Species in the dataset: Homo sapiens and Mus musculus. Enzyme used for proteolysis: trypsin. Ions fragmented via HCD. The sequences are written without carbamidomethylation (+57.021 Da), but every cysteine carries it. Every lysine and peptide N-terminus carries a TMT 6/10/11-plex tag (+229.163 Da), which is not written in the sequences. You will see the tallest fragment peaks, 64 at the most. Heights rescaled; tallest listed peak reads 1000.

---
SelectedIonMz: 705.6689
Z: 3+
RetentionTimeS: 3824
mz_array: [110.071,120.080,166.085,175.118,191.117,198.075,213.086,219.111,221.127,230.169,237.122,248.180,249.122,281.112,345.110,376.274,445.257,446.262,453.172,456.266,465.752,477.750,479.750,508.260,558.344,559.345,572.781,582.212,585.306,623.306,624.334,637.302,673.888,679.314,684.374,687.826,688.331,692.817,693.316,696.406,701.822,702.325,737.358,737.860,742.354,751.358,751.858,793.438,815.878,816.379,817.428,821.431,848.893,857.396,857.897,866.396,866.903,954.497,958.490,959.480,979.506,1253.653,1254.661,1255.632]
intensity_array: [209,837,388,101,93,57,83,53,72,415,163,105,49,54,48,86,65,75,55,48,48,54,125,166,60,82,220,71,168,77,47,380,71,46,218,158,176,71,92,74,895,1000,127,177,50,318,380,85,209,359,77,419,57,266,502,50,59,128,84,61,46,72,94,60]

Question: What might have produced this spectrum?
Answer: PEEVHHGEEEVETFAF - secure, 99%

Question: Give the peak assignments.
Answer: H immonium at 110.071, F immonium at 120.080, y1 at 166.085, y2-H2O at 219.111, int(TF-CO) at 221.127, tag ion at 230.169, y2 at 237.122, int(TF) at 249.122, int(HGEE) at 453.172, b2 at 456.266, b6++ at 479.750, b7++ at 508.260, b8++ at 572.781, b3 at 585.306, b9++ at 637.302, b4 at 684.374, b10-H2O++ at 692.817, b10-H2O++ M+1 at 693.316, b10++ at 701.822, b10++ M+1 at 702.325, b11-H2O++ at 742.354, b11++ at 751.358, b11++ M+1 at 751.858, a5 at 793.438, b12++ at 815.878, b12++ M+1 at 816.379, b5 at 821.431, b13-H2O++ at 857.396, b13-H2O++ M+1 at 857.897, b13++ at 866.396, b13++ M+1 at 866.903, b6 at 958.490

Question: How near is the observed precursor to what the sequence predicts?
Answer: From the calculated m/z, 705.6671, an error of +2.5 ppm follows.

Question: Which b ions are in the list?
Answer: b2, b3, b4, b5, b6, b7, b8, b9, b10, b11, b12 and b13.

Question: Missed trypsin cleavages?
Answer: No.

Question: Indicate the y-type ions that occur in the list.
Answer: y1 and y2.